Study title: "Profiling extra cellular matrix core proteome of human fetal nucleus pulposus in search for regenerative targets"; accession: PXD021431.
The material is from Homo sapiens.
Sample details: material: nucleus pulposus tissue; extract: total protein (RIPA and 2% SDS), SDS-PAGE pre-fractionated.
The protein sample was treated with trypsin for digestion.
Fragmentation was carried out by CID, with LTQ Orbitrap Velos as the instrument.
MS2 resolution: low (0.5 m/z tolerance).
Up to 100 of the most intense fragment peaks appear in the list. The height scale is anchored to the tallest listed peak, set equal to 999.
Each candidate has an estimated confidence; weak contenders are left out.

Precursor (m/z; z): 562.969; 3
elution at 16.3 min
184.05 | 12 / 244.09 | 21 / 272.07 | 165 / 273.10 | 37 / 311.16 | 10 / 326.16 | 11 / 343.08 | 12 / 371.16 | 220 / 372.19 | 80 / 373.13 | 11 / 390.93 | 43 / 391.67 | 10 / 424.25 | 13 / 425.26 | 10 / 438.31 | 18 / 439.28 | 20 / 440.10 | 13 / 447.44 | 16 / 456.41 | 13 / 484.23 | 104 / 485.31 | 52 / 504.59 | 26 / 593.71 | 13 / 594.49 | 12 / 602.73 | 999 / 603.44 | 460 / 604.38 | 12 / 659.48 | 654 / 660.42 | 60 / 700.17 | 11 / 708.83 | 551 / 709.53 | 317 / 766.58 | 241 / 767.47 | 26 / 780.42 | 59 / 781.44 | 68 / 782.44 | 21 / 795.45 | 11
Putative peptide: (cam)-VDVIPVNLPGEHGQR 35%
Observed mass: 1685.885 Da
Labelled peaks:
m/z 780.42: y7
m/z 390.93: y7^2
m/z 504.59: y9^2
m/z 602.73: y11^2
m/z 708.83: y13^2
m/z 272.07: b2
m/z 371.16: b3
m/z 484.23: b4
m/z 244.09: a2
m/z 372.19: b3+i